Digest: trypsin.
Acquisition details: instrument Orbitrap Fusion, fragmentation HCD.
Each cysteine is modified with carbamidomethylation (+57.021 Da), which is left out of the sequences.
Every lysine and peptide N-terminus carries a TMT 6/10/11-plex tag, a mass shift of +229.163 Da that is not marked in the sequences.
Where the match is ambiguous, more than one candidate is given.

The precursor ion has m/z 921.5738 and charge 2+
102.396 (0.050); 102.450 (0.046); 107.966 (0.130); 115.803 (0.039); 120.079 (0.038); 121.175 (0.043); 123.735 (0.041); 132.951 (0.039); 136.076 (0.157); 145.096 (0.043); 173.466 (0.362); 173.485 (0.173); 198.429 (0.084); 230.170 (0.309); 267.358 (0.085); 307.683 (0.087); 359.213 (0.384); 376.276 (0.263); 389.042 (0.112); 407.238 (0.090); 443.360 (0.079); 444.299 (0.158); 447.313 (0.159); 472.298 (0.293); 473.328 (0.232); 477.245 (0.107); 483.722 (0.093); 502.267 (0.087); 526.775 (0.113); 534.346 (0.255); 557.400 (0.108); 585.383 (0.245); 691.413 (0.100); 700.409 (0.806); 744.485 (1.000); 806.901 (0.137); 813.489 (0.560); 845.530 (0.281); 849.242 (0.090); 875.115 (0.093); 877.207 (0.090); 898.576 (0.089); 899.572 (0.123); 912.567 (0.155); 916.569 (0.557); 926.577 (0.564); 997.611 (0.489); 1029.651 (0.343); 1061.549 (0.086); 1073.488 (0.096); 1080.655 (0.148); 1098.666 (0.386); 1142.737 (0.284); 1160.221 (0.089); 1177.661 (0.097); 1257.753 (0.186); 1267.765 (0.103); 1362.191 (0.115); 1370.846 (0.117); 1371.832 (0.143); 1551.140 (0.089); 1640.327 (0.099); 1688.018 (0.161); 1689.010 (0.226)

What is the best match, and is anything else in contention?
EILDLLATPISAK
Posterior probability: 0.99
Runners-up: none

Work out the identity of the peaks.
- 230.170: whole tag
- 359.213: b1
- 376.276: y1
- 444.299: a2
- 447.313: y2
- 472.298: b2
- 534.346: y3
- 585.383: b3
- 700.409: b4
- 744.485: y5
- 813.489: b5
- 845.530: y6
- 898.576: a6
- 912.567: precursor-H2O^2+
- 916.569: y7
- 926.577: b6
- 997.611: b7
- 1029.651: y8
- 1080.655: b8-H2O
- 1098.666: b8
- 1142.737: y9
- 1257.753: y10
- 1370.846: y11